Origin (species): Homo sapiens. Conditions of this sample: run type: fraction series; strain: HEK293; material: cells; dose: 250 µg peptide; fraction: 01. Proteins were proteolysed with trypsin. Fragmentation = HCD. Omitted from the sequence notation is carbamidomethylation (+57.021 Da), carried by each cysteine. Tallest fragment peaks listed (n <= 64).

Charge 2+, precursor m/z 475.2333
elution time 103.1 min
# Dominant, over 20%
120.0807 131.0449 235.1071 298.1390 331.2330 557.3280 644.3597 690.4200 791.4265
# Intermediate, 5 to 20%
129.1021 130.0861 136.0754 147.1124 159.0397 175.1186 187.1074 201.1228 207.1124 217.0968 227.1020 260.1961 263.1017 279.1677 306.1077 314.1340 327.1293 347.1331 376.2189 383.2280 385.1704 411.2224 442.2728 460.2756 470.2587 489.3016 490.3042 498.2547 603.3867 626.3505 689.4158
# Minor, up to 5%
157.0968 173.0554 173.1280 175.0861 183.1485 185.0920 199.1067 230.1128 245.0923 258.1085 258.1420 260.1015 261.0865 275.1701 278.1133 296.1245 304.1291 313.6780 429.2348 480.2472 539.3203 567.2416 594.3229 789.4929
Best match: (+43.01)-DFSPEALK
P(correct): 99%
Next best: none close
From protein: Eukaryotic translation initiation factor 3 subunit H (EIF3H, O15372) | Location: 181-188 | Precursor neutral mass: 948.452 Da | Order taken from the database: none
Peak identities: {"F immonium": 120.0807, "y1-H2O": 129.1021, "y1-NH3": 130.0861, "a1": 131.0449, "y1": 147.1124, "internal SP-CO": 157.0968, "b1": 159.0397, "internal SP": 185.0920, "internal PE-CO": 199.1067, "internal FS-CO": 207.1124, "internal FS-H2O": 217.0968, "internal PE": 227.1020, "internal FS": 235.1071, "y2": 260.1961, "a2": 278.1133, "y5^2": 279.1677, "internal SPE-H2O": 296.1245, "internal PEA": 298.1390, "b2": 306.1077, "y6-H2O^2": 313.6780, "internal SPE": 314.1340, "y3": 331.2330, "internal SPEA": 385.1704, "internal PEAL": 411.2224, "y4": 460.2756, "y5-H2O": 539.3203, "y5": 557.3280, "y6-H2O": 626.3505, "y6": 644.3597, "y7": 791.4265}